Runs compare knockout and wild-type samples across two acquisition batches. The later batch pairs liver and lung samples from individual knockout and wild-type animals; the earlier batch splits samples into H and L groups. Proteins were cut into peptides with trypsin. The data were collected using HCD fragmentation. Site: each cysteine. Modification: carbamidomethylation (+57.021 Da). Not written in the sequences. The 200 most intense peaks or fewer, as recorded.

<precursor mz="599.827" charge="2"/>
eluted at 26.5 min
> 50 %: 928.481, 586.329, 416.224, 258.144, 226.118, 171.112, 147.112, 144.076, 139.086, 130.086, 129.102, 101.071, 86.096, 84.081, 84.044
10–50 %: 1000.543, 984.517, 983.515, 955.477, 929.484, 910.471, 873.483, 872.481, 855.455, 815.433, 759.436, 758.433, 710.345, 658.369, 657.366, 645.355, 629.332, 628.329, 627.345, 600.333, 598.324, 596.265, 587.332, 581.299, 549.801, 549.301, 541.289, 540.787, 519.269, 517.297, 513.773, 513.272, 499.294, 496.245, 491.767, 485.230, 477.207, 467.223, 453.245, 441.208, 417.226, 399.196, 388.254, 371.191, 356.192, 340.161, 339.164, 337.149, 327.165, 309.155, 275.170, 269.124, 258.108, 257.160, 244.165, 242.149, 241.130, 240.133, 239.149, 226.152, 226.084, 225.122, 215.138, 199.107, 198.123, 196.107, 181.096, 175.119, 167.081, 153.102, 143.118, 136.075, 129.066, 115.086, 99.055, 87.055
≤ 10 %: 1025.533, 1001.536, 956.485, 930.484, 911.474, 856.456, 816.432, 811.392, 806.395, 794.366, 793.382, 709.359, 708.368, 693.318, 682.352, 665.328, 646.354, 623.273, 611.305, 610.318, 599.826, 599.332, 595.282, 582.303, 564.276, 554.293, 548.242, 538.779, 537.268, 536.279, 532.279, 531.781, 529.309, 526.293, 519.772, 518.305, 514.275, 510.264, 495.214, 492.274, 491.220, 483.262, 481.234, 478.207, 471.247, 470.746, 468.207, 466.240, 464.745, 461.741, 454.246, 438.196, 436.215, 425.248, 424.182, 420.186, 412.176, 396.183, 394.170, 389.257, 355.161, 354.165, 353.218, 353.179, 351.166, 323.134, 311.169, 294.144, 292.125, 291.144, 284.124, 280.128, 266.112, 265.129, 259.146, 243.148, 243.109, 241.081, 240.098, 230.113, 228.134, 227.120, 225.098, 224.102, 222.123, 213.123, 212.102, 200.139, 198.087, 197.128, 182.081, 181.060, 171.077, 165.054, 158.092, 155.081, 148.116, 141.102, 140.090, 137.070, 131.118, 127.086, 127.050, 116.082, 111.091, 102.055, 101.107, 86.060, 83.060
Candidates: {"TPQNLQELQK": "99%"}
PTMs: none | Molecular formula: C51H87N15O18 | Theoretical neutral mass: 1197.6354 Da | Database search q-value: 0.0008 | Neutral mass: 1197.639 Da | Stretches of unproven order: none
Matched peaks: 84.044 (immonium E-18), 129.102 (y1-18), 84.081 (immonium K-17), 101.071 (immonium Q), 86.096 (immonium L/I), 147.112 (y1), 171.112 (a2), 130.086 (y1-17), 258.144 (y2-17), 872.481 (y7), 388.254 (y3), 549.301 (y9^2), 199.107 (b2), 758.433 (y6), 257.160 (y2-18), 517.297 (y4), 87.055 (immonium N), 340.161 (internal PQN), 873.483 (y7 13C), 549.801 (y9^2 13C), 628.329 (y5-17), 275.170 (y2), 983.515 (y8-17), 645.355 (y5), 309.155 (b3-18), 371.191 (internal LQE), 491.767 (y8-18^2), 759.436 (y6 13C), 356.192 (internal QNL), 541.289 (y9-17^2 13C), 540.787 (y9-17^2), 181.096 (b2-18), 453.245 (internal PQNL), 441.208 (b4), 1000.543 (y8), 581.299 (internal PQNLQ), 629.332 (y5-17 13C), 710.345 (internal PQNLQE), 984.517 (y8-17 13C), 627.345 (y5-18), 855.455 (y7-17), 327.165 (b3), 554.293 (b5), 353.179 (internal LQE-18), 102.055 (immonium E), 794.366 (b7-17), 646.354 (y5 13C), 811.392 (b7), 518.305 (y4 13C), 389.257 (y3 13C), 259.146 (y2-17 13C), 424.182 (b4-17), 793.382 (b7-18), 599.826 (parent^2), 537.268 (b5-17), 536.279 (b5-18), 101.107 (immonium K), 665.328 (b6-17), 526.293 (a5), 582.303 (internal PQNLQ 13C), 856.456 (y7-17 13C), 682.352 (b6), 148.116 (y1 13C), 454.246 (internal PQNL 13C)